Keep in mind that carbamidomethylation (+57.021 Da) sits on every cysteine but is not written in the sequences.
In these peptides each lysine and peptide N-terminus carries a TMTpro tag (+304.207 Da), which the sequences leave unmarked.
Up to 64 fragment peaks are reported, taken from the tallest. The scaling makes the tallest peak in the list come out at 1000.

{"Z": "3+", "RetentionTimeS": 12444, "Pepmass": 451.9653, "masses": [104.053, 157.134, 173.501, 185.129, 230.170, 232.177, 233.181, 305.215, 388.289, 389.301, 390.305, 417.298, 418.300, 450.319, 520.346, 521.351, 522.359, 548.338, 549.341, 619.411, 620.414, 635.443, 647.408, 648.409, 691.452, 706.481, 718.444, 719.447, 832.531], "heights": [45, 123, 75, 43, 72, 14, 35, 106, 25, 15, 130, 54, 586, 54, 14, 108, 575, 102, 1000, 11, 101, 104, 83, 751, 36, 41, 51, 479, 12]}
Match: LMVALAK
ID confidence: very high, 99%
Theoretical neutral mass: 1352.8711 Da
Share of listed intensity explained: 88%
Backbone bonds with an ion: 5 of 6
From protein: Annexin A2 (Anxa2, P07356)
Residues: 170-176
Stretches of unproven order: A6-K7
Assigned peaks:
  522.36 y2
  635.44 y3
  706.48 y4
  418.30 b1
  549.34 b2
  648.41 b3
  719.45 b4
  832.53 b5
  390.31 a1
  521.35 a2
  620.41 a3
  691.45 a4
  157.13 internal-AL-CO
  185.13 internal-AL
  104.05 M immonium
  305.22 tag ion

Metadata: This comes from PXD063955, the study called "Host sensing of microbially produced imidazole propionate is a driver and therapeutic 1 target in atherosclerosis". Sample organism: Mus musculus. Proteolysis was carried out with trypsin. Peptides were fragmented with HCD and the spectra were recorded on Orbitrap Fusion.